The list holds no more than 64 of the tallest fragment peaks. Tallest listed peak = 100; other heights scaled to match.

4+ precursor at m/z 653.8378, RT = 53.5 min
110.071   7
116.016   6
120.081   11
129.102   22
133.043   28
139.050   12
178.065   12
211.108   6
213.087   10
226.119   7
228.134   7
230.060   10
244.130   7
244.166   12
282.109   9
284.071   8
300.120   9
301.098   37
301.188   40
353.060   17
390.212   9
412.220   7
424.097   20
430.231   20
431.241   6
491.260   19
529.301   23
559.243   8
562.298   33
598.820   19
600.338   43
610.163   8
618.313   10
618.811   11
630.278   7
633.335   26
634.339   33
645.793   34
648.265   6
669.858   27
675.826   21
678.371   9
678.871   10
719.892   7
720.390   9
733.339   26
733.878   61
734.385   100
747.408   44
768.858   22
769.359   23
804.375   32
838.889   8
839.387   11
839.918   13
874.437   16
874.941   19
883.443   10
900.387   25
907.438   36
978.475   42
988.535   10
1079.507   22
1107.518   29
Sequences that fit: {"RVHPDLAAQHAAAQPDSITAATTGGR": "90%"}
PTMs: none; Molecular formula: C109H178N38O37; Theoretical neutral mass: 2611.3215 Da; Precursor error: +0.2 ppm; Intensity explained: 30%; Protein: ESX-1 secretion-associated protein EspI (espI, P9WJC5); Protein positions: 309-334; Measured neutral mass: 2611.322 Da
Annotation:
734.385 y8
562.298 y6
634.339 b12^2
669.858 b13^2
633.335 y7
491.260 y5
874.941 b17-H2O^2+i
598.820 b11^2
874.437 b17-H2O^2
120.081 b2-NH3^2
988.535 b9
883.443 b17^2
282.109 internal PDS-H2O
390.212 y4
300.120 internal PDS
226.119 internal TAA-H2O
244.130 internal TAA
110.071 imm H

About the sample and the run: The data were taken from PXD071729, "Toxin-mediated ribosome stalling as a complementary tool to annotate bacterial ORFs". Organism(s): Mycobacterium tuberculosis H37Rv. Proteolytic enzyme: trypsin. The mass spectrometer used for acquisition was Orbitrap Eclipse.